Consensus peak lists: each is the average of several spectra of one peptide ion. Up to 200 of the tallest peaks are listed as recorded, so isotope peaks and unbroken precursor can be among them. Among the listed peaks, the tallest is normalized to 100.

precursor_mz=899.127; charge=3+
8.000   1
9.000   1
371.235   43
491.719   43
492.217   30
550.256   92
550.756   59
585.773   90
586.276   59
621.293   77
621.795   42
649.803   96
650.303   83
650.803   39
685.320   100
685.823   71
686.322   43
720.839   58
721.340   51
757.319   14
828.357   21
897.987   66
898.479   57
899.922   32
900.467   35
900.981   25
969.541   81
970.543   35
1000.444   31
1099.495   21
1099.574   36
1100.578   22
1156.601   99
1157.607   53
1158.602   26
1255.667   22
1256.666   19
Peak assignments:
371.235: y3 +PVR
1099.574: y10
1156.601: y11 +G
1255.667: y12 +V
757.319: b10
828.357: b11 +A
1000.444: b13 +TA
1099.495: b14 +V
1100.578: y10 iso1
1157.607: y11 iso1
1158.602: y11 iso2
1256.666: y12 iso1
Top candidate: SPAMAGGGGAATAVAAGAAVGMPSQATLPVR, probable, 85%
Molecular formula: C113H191N35O37S2 | Intensity explained: 23% | Backbone bonds with an ion: 8 of 30

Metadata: The sample comes from Zea mays. The spectra were recorded with CID fragmentation.